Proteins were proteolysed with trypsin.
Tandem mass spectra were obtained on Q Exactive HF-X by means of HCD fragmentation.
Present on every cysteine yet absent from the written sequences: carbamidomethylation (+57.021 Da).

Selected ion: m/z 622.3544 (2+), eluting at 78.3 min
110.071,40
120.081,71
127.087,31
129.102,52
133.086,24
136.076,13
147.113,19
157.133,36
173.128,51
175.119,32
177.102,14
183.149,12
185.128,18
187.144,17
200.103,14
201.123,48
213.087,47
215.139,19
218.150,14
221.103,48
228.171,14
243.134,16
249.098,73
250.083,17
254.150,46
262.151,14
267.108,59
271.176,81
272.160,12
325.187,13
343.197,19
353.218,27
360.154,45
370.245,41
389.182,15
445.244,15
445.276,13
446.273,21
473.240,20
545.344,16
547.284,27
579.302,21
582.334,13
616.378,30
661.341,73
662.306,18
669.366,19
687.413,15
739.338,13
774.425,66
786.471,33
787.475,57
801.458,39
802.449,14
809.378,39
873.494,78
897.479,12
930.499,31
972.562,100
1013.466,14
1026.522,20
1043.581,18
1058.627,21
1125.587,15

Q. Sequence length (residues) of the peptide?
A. It has 12 residues.

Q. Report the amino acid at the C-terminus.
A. R, that is, arginine.

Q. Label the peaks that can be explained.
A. 175.119 = y1, 446.273 = y4, 545.344 = y5, 616.378 = y6, 687.413 = y7, 801.458 = y8, 930.499 = y9, 1043.581 = y10, 201.123 = b2, 173.128 = a2

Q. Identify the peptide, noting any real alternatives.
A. SLLENAAVTIGR
Assignment confidence: 0.99
Likely interfering peptide: EHPDFLVEDLSHVQAK (3+), giving 147.113 = y1, 218.150 = y2, 267.108 = b2, 445.276 = y4, 582.334 = y5, 669.366 = y6, 739.338 = b6, 897.479 = y8, 1026.522 = y9, 1125.587 = y10